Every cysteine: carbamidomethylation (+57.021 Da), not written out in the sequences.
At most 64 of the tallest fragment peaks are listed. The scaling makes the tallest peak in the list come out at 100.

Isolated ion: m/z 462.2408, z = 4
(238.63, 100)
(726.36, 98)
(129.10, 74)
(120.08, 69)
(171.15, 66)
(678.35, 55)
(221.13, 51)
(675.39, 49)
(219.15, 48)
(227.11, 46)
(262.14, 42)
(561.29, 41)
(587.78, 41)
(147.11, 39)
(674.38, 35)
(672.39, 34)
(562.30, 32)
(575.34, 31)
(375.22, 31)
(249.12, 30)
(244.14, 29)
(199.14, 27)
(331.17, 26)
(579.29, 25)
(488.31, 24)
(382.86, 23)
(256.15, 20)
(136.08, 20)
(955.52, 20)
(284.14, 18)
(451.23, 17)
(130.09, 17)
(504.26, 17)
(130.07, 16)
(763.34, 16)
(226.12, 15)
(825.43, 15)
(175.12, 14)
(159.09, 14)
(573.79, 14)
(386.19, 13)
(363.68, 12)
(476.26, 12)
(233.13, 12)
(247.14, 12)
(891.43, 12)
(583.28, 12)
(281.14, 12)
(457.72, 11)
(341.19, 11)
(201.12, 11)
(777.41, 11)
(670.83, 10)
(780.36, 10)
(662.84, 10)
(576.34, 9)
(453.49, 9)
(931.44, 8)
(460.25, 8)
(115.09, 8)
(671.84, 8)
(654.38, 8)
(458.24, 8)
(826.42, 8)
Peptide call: SRPYGSDKPWPSLLDK (secure, 99%)
Monoisotopic mass: 1844.9421 Da
Mass error: -4.3 ppm
Bonds covered: 12 of 15
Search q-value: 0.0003
Precursor neutral mass: 1844.934 Da
Specificity: one end was not made by the enzyme
Peak assignments:
* 147.11 = y1 +K
* 262.14 = y2 +D
* 375.22 = y3 +L
* 488.31 = y4 +L
* 575.34 = y5 +S
* 672.39 = y6 +P
* 955.52 = y8 +PW
* 244.14 = b2 +SR
* 341.19 = b3 +P
* 504.26 = b4 +Y
* 281.14 = b5 2+ +G
* 763.34 = b7 +SD
* 891.43 = b8 +K
* 587.78 = b10 2+ +PW
* 129.10 = y1-H2O
* 130.09 = y1-NH3
* 654.38 = y6-H2O
* 662.84 = y12-H2O 2+
* 227.11 = b2-NH3
* 670.83 = b12-H2O 2+
* 476.26 = a4
* 136.08 = immonium Y
* 159.09 = immonium W

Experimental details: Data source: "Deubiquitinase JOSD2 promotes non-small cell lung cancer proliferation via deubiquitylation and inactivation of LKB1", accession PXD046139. The origin of the sample is Homo sapiens. Conditions of this sample: material: cell lysate affinity pull-down. Protein digestion was performed with trypsin. Setup: Q Exactive Plus, HCD.